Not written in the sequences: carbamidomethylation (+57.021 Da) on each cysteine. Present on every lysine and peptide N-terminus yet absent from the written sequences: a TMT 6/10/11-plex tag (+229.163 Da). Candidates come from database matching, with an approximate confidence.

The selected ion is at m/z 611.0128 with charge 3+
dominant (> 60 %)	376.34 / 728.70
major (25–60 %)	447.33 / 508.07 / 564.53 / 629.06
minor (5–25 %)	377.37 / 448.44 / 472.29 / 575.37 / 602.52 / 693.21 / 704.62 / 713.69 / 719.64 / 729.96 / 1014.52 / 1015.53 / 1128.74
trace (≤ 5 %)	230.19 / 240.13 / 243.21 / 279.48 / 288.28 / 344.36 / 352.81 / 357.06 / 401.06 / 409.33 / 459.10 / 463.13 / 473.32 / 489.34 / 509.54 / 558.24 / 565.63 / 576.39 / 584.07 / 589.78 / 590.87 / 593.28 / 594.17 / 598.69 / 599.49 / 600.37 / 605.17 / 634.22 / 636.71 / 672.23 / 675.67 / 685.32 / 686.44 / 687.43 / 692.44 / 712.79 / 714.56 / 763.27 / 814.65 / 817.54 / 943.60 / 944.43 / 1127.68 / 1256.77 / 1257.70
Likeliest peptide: LNDLEEALQ(deam)QAK
Probability: 98%
Mods: deamidation on Q9
Precursor mass error: +1.4 ppm
Matched intensity: 82%
From protein: Keratin, type II cytoskeletal 2 epidermal (KRT2, P35908)
Location: 442-453
Observed mass: 1830.017 Da
Ions assigned:
* 728.70 = b11^2+
* 376.34 = y1
* 564.53 = b8^2+
* 508.07 = b7^2+
* 629.06 = b9^2+
* 447.33 = y2
* 575.37 = y3
* 704.62 = y4
* 377.37 = y1 13C
* 1014.52 = b7
* 693.21 = b10^2+
* 1015.53 = b7 13C
* 472.29 = b6^2+
* 448.44 = y2 13C
* 687.43 = y4-NH3
* 1127.68 = b8
* 576.39 = y3 13C
* 943.60 = b6
* 814.65 = b5
* 288.28 = y3^2+
* 352.81 = y4^2+
* 944.43 = b6 13C
* 605.17 = precursor-H2O^3+
* 817.54 = y5
* 685.32 = b4
* 409.33 = y5^2+
* 509.54 = y7^2+
* 1256.77 = b9
* 1257.70 = b9 13C

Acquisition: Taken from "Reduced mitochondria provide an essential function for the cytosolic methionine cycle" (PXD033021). organism=Paratrimastix pyriformis. The enzyme used for digestion was trypsin. Acquisition details: instrument Orbitrap Fusion, fragmentation CID. MS2 resolution: low (0.5 m/z tolerance).